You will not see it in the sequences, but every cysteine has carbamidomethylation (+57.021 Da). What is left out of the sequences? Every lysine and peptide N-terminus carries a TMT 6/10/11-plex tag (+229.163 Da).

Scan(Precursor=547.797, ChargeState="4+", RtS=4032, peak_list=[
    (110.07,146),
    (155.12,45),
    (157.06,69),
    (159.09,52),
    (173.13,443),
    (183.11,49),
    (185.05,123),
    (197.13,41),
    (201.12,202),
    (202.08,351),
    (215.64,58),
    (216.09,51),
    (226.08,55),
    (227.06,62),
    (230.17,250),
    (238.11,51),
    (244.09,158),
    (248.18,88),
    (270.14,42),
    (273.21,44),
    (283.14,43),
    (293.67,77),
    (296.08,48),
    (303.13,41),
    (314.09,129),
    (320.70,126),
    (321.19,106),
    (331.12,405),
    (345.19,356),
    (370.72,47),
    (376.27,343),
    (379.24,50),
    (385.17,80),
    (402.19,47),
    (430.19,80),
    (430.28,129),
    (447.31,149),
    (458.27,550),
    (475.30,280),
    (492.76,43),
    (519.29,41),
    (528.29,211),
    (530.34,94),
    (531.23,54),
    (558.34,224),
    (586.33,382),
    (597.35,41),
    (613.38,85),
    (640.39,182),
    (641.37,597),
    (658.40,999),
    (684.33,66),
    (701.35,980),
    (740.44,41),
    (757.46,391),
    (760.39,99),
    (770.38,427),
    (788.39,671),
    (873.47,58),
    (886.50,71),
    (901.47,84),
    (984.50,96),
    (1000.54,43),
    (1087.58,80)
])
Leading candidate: DIQDSLTVSNEVQT[-18.0106]AK
Match confidence: very likely, 90%
Formula: C88[13C]8H160N22[15N]2O33 | Explained intensity: 83% | Bond coverage: 14 of 15 | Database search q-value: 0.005 | Protein: F-actin-capping protein subunit alpha-2 (Capza2, P47754) | Position in protein: 211-226 | Protein's organism: Mus musculus | Precursor neutral mass: 2187.159 Da | Residues whose order the peaks leave open: T7-V8
Labelled peaks:
376.27,y(1)+
447.31,y(2)+
530.34,y(3)+
658.40,y(4)+
757.46,y(5)+
379.24,y(5)++
886.50,y(6)+
1000.54,y(7)+
1087.58,y(8)+
345.19,b(1)+
458.27,b(2)+
586.33,b(3)+
701.35,b(4)+
788.39,b(5)+
901.47,b(6)+
215.64,y(2)-NH3++
640.39,y(4)-H2O+
641.37,y(4)-NH3+
320.70,y(4)-H2O++
321.19,y(4)-NH3++
740.44,y(5)-NH3+
370.72,y(5)-NH3++
684.33,b(4)-NH3+
770.38,b(5)-H2O+
984.50,b(7)-H2O+
430.28,a(2)+
558.34,a(3)+
760.39,a(5)+
873.47,a(6)+
173.13,int(SL-CO)
183.11,int(SL-H2O)
201.12,int(SL)
202.08,int(SN)
216.09,int(QD-CO)
244.09,int(QD)
283.14,int(QT[-18.0106]A)
331.12,int(QDS)
402.19,int(TVSN)
430.19,int(VSNE)
230.17,intact tag

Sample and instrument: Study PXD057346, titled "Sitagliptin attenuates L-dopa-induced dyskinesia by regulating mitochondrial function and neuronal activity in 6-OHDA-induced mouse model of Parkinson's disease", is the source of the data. Sample organism: Mus musculus. The sample: run type: fraction series; material: striatum; mixed conditions: vehicle + L-dopa and sitagliptin + L-dopa; fraction: fraction 11. Proteolysis was carried out with trypsin. Instrument used: Orbitrap Exploris 240. Fragmentation used: HCD.